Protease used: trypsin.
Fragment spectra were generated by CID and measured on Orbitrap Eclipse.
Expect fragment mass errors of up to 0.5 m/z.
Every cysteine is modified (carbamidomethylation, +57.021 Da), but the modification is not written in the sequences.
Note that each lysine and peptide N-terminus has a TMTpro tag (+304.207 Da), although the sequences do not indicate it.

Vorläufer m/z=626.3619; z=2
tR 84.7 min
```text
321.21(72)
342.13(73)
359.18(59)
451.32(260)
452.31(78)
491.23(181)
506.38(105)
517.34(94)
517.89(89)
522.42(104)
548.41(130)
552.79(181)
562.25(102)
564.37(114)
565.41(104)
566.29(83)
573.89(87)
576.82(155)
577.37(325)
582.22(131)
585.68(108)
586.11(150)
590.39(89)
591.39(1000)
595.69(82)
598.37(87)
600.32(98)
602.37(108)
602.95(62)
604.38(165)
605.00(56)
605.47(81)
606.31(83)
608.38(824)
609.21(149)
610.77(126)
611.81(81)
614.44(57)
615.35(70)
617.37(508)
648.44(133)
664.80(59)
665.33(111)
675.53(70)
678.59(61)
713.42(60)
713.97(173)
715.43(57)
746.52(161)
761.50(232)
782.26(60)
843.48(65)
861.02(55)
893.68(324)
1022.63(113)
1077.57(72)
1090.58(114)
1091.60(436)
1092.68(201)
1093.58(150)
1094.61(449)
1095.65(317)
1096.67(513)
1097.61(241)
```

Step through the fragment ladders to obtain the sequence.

The neutral mass is 1250.709 Da for the 2+ precursor at m/z 626.3619.

Take water plus a proton (19.018) as the start and read the y series from the C-terminus:
y 359.18: +340.16 = residues not identified by this step
y 506.38: +147.20 = F
y 577.37: +70.99 = A
y 648.44: +71.07 = A
y 761.50: +113.06 = L/I
Step from the final y ion to the whole peptide (MH+): 490.22 = W with the terminal +304.21

From the N-terminus, the b series, with one proton (1.007) as its origin:
b1 491.23: +490.22 = W with the terminal +304.21
b2 604.38: +113.15 = L/I
b3 675.53: +71.15 = A
b4 746.52: +70.99 = A
b5 893.68: +147.16 = F
b7 1077.57: +183.89 = a gap consistent with A + L/I, or P + S
From the last b ion to the whole peptide (MH+ - H2O): 156.14 = R

From these steps alone: WLAAF[183.89 Da]R. L = Leu or Ile.

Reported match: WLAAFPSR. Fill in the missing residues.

The gap of 183.89 is PS, calculated 184.085.
Total: 1250.710 Da calculated, 1250.709 Da from the precursor.

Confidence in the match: 0.99
Annotated peaks: 342.13 y3-NH3+; 359.18 y3+; 491.23 b1+; 506.38 y4+; 577.37 y5+; 604.38 b2+; 617.37 p-H2O++; 648.44 y6+; 675.53 b3+; 746.52 b4+; 761.50 y7+; 893.68 b5+; 1077.57 b7+